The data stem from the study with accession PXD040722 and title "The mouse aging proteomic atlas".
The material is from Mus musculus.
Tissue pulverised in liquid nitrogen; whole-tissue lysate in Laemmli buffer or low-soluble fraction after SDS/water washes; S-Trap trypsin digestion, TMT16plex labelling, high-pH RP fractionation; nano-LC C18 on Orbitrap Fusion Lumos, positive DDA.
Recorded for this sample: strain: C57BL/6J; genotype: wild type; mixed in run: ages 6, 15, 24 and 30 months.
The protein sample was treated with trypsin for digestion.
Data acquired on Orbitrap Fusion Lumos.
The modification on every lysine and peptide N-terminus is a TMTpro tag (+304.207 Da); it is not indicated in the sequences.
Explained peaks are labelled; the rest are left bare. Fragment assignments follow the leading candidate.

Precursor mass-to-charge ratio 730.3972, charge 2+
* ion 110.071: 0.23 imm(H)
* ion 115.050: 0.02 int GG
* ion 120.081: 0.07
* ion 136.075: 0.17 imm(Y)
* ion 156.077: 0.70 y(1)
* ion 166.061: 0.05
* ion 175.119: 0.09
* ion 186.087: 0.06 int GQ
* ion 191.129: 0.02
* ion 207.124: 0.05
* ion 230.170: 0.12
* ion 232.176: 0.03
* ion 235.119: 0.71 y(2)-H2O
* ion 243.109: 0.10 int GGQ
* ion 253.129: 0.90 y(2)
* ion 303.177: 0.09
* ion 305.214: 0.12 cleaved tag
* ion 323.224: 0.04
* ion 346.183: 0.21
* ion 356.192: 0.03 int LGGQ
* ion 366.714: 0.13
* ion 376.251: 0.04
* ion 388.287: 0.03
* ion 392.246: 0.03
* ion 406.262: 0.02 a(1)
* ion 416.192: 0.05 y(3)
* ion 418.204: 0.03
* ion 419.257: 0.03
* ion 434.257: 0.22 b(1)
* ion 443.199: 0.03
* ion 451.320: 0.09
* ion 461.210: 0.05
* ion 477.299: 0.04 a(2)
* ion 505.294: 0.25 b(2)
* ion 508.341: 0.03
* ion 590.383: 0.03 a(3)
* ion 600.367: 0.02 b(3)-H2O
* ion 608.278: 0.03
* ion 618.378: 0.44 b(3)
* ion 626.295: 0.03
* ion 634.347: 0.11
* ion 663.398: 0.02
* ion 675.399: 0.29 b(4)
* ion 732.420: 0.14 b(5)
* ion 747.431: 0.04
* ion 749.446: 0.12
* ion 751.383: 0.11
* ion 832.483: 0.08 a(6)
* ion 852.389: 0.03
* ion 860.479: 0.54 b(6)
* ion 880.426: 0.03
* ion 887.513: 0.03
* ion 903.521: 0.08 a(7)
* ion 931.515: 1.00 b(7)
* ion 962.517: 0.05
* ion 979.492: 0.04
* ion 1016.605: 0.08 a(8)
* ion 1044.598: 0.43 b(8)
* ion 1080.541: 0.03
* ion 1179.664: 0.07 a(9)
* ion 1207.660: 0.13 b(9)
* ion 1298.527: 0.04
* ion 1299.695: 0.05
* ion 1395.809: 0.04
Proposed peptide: EALGGQALYPH
Certainty: confident
Mods: only the fixed ones
Formula: C60[13C]7H103N15[15N]2O19
Monoisotopic mass: 1458.7792 Da
Intensity explained: 77%
Backbone bonds with an ion: 10 of 10
Source protein: Heterogeneous nuclear ribonucleoprotein U-like protein 1 (Hnrnpul1, Q8VDM6)
Protein positions: 362-372
Protein's organism: Mus musculus
Neutral mass: 1458.780 Da
Order not shown by the fragments: none